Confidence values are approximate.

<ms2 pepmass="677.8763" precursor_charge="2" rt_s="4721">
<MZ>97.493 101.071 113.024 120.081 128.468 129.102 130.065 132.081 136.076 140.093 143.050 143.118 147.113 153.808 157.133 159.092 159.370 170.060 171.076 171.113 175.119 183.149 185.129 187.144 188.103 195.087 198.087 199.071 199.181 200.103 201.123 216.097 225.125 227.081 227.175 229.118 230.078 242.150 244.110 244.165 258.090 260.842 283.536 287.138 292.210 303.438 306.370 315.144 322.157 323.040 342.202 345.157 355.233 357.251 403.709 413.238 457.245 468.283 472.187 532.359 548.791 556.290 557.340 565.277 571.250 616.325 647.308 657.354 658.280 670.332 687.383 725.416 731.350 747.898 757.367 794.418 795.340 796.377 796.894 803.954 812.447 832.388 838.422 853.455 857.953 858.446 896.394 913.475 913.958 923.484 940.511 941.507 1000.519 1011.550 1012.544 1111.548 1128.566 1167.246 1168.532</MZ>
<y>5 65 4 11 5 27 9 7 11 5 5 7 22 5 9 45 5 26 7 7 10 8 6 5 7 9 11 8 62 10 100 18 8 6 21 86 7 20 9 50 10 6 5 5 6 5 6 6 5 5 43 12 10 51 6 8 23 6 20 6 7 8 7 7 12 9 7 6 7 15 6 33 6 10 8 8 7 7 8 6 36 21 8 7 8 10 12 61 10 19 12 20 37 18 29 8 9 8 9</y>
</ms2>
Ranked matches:
- LLQSPC[Carbamidomethyl]VDVVPK - confident
Theoretical neutral mass: 1353.7326 Da | Share of listed intensity explained: 29% | Backbone bonds with an ion: 5 of 11 | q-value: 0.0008 | Source protein: Sodium-coupled neutral amino acid transporter 7 (Slc38a7, Q8BWH0) | Protein's organism: Mus musculus
Assigned peaks: imm(Q) at 101.071, y1-H2O at 129.102, y1 at 147.113, a2 at 199.181, b2 at 227.175, y2 at 244.165, b3 at 355.233, int. VDVV at 413.238, y8(2+) at 457.245, int. PC[Carbamidomethyl]VD at 472.187, int. PC[Carbamidomethyl]VDV at 571.250, y8 at 913.475, y9 at 1000.519, y10-NH3 at 1111.548, y10 at 1128.566

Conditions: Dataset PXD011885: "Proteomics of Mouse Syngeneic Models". The sample comes from Mus musculus. The sample: strain: LLCsr; tumor type: lung cancer; extract: membrane-enriched fraction. The enzyme used for digestion was trypsin. Run on Q Exactive, fragmented with HCD.